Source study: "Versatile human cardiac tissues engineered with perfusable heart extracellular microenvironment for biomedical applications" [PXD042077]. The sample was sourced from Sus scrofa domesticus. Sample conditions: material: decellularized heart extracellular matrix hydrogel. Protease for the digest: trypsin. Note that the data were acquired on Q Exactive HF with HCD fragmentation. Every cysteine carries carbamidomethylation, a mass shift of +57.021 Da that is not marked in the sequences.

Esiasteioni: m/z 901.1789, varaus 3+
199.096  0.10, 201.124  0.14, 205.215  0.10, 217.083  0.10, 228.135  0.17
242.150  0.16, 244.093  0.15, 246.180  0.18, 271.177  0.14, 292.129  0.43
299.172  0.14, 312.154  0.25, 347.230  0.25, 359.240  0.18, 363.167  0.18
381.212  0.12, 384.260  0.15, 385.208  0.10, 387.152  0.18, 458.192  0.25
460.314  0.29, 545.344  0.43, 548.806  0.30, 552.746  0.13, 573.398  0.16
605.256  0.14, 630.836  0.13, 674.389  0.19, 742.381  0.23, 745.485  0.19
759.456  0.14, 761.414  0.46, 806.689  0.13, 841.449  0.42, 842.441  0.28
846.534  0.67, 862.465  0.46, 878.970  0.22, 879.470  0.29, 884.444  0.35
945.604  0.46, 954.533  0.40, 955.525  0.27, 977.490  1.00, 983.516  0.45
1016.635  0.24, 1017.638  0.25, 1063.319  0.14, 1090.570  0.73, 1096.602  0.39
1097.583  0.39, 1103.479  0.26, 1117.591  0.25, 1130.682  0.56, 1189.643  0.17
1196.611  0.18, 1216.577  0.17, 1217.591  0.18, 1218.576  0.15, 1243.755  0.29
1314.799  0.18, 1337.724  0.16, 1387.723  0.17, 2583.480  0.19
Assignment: (carb)-VKLDQAGEVLYQALNAVTTAILTVK - 75%
Observed mass: 2700.515 Da
Labelled peaks: 246.180 is y2; 347.230 is y3; 460.314 is y4; 573.398 is y5; 745.485 is y7; 846.534 is y8; 945.604 is y9; 1016.635 is y10; 1130.682 is y11; 1243.755 is y12; 1314.799 is y13; 271.177 is b2; 384.260 is b3; 884.444 is b8; 983.516 is b9; 1096.602 is b10; 548.806 is b10++; 1387.723 is b12; 878.970 is b16++; 955.525 is a9; 299.172 is internal-ALN; 363.167 is internal-YQA; 879.470 is b16++ isotope; 1017.638 is y10 isotope